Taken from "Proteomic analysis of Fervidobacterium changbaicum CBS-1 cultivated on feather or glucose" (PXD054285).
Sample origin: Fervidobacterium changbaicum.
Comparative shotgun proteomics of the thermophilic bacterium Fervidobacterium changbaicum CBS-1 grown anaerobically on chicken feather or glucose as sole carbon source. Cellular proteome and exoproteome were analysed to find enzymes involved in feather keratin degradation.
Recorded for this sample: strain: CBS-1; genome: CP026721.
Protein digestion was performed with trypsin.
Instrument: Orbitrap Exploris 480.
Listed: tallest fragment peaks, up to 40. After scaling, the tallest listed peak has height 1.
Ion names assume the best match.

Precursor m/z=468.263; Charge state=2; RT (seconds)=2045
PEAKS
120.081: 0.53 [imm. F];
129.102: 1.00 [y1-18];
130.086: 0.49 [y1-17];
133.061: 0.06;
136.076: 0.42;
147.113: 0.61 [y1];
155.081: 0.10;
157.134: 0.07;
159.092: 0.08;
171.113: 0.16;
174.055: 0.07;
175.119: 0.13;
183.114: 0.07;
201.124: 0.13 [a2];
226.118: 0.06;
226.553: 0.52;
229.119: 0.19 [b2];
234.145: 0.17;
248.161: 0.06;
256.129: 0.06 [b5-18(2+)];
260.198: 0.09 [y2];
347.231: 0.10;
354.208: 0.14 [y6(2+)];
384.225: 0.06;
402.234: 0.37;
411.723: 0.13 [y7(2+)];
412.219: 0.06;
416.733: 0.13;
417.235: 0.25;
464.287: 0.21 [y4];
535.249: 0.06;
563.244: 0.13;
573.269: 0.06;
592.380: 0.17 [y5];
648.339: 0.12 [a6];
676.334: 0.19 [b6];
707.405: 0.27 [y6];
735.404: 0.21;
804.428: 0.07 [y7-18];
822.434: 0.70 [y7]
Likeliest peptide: IDDKGFLK (99%)
PTMs: none | Calculated mass: 934.5124 Da | Explained intensity: 60% | Cleavages seen: 6 of 7 | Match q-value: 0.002 | Protein: M42 family peptidase (CBS1_07220, A0AAE5XCM4) | Residues: 72-79 | Organism: Fervidobacterium changbaicum | Precursor neutral mass: 934.511 Da | Specificity: one end was not made by the enzyme | Order not shown by the fragments: G5-F6